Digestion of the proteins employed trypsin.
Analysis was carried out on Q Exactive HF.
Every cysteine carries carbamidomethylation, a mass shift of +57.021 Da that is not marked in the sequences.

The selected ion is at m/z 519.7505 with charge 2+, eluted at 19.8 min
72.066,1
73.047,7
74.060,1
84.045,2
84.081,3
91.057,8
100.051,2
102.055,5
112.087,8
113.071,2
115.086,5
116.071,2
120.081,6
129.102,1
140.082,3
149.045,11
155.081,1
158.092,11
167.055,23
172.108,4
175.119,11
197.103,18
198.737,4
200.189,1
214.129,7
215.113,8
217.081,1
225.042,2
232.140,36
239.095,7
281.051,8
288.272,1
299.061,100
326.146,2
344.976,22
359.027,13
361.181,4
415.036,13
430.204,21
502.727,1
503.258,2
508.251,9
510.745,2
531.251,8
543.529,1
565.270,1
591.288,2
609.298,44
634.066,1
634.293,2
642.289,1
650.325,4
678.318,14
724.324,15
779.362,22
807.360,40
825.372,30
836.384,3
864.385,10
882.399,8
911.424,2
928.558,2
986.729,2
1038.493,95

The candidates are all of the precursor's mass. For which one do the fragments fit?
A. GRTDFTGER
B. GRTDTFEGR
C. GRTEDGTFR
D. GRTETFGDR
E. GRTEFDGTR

Final answer: B, GRTDTFEGR. Matching b and y ions: 9 for A, 13 for B, 5 for C, 5 for D and 6 for E.

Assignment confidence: very strong, 99%
Peaks accounted for:
  175.119 y1
  232.140 y2
  361.181 y3
  508.251 y4
  609.298 y5
  724.324 y6
  825.372 y7
  214.129 b2
  430.204 b4
  531.251 b5
  678.318 b6
  807.360 b7
  864.385 b8
  158.092 y1-NH3
  215.113 y2-NH3
  591.288 y5-H2O
  197.103 b2-NH3
  503.258 a5
  650.325 a6
  779.362 a7
  836.384 a8
  510.745 p-H2O++
  1038.493 p
  217.081 internal TD
  74.060 T immonium
  84.045 E-H2O immonium
  102.055 E immonium
  112.087 R-NH3 immonium
  120.081 F immonium